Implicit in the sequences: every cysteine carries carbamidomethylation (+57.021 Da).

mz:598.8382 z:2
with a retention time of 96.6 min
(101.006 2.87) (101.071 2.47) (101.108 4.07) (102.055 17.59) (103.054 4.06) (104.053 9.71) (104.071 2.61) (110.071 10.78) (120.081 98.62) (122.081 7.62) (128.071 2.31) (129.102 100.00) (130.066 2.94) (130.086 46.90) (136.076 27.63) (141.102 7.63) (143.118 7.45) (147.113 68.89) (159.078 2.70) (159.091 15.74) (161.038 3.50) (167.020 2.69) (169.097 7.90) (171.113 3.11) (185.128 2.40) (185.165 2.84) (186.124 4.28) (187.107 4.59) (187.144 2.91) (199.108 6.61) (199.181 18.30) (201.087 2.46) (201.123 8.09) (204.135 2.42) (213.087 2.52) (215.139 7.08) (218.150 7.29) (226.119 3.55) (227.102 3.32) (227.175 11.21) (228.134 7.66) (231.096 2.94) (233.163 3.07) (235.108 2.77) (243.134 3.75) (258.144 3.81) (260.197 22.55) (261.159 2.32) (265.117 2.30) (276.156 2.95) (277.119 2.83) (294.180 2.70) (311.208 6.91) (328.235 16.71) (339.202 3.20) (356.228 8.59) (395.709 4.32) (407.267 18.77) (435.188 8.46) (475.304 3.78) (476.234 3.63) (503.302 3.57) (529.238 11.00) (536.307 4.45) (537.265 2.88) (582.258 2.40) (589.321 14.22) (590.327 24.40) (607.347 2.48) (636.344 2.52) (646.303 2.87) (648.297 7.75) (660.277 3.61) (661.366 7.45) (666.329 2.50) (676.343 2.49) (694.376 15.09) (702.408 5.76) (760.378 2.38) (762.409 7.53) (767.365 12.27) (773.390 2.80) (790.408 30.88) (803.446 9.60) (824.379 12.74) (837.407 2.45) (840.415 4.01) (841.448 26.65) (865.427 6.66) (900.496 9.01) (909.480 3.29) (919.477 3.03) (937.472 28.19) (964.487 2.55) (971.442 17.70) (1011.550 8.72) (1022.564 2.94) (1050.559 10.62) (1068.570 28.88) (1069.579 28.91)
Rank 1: KGGIFSAEFLK
ID confidence: 99%
PTMs: none
Formula: C57H89N13O15
Theoretical neutral mass: 1195.6601 Da
Precursor mass error: +1.5 ppm
Share of listed intensity explained: 67%
Neutral mass: 1195.662 Da
Matched peaks: 101.108 -> a1 | 102.055 -> Imm-E | 120.081 -> Imm-F | 129.102 -> y1-H2O | 130.086 -> y1-NH3 | 143.118 -> int. GI-CO | 147.113 -> y1 | 169.097 -> b2-NH3 | 171.113 -> int. GI | 186.124 -> b2 | 201.087 -> int. AE | 226.119 -> b3-NH3 | 228.134 -> int. GGI | 233.163 -> int. IF-CO | 235.108 -> int. FS | 260.197 -> y2 | 261.159 -> int. IF | 277.119 -> int. EF | 328.235 -> a4 | 339.202 -> b4-NH3 | 356.228 -> b4 | 395.709 -> b8(2+) | 407.267 -> y3 | 435.188 -> int. FSAE | 475.304 -> a5 | 503.302 -> b5 | 536.307 -> y4 | 590.327 -> b6 | 607.347 -> y5 | 661.366 -> b7 | 694.376 -> y6 | 762.409 -> a8 | 773.390 -> b8-NH3 | 790.408 -> b8 | 841.448 -> y7 | 909.480 -> a9 | 919.477 -> b9-H2O | 937.472 -> b9 | 1011.550 -> y9 | 1022.564 -> a10 | 1050.559 -> b10 | 1068.570 -> y10 | 1069.579 -> y10+i

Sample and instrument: Organism of origin: Homo sapiens. The sample: method: Q Exactive, LC-MS/MS. The proteins had been digested by trypsin. Method used for fragmentation: HCD.